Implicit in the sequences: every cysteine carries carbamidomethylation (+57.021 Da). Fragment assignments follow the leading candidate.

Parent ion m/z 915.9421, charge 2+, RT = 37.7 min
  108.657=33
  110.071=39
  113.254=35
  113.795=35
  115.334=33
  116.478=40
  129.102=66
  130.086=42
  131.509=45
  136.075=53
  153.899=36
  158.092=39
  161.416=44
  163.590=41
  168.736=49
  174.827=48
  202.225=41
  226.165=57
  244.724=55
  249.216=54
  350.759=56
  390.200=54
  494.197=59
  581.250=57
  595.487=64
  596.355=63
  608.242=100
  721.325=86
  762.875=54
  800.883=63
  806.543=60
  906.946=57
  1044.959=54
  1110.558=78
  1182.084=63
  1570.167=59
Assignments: 1110.558 [y10], 494.197 [b4], 608.242 [b5], 721.325 [b6], 129.102 [y1-H2O], 130.086 [y1-NH3], 906.946 [p-H2O 2+], 110.071 [imm(H)], 136.075 [imm(Y)]
Potential peptides: {"[Delta:H(2)C(2)]-SDQHNIYGGWTTANIK": "doubtful, 30%"}

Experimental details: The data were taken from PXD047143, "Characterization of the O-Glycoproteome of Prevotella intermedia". Sample organism: Prevotella intermedia ATCC 25611 = DSM 20706. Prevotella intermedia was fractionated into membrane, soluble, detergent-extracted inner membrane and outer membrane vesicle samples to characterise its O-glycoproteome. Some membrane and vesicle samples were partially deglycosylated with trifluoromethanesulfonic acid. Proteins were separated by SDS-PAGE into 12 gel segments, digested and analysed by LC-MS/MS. Sample details: strain: ATCC 25611. Proteolysis: trypsin. MS instrument: Orbitrap Fusion Lumos.